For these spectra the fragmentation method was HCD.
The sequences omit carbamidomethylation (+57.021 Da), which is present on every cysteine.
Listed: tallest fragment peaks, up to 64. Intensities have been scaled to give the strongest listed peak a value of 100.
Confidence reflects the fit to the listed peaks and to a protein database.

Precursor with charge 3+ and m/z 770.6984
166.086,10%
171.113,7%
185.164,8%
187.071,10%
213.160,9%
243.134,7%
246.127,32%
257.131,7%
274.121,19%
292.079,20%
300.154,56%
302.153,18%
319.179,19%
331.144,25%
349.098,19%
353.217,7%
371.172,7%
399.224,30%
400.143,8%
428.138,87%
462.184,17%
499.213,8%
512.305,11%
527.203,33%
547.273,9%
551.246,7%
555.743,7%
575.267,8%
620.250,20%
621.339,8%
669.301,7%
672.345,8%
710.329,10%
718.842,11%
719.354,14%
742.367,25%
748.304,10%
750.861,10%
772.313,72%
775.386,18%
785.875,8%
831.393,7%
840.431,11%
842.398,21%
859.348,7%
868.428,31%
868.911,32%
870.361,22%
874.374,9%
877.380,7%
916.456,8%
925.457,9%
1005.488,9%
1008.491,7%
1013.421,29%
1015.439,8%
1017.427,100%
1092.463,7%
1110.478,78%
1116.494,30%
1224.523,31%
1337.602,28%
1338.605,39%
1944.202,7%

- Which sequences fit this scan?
  LGMCLGELVINPHQQHMDAF, confident

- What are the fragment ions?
  y9 = 1110.478 | internal-LGE = 300.154 | y11 isotope = 1338.605 | y10 = 1224.523 | internal-GELV = 399.224 | y8 = 1013.421 | y11 = 1337.602 | internal-CLG = 331.144 | y5 = 620.250 | internal-GMC = 349.098 | b3 = 302.153 | y13^2 = 775.386 | b4 = 462.184 | y12^2 = 718.842 | y6 = 748.304 | y1 = 166.086 | y12-NH3^2 = 710.329 | a5 = 547.273 | b5 = 575.267 | b2 = 171.113 | y14-NH3^2 = 831.393 | y9^2 = 555.743 | y11^2 = 669.301 | y9-H2O = 1092.463 | y7-NH3 = 859.348

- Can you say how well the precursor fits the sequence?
  Since the calculated m/z is 770.6991, the error works out to -0.9 ppm.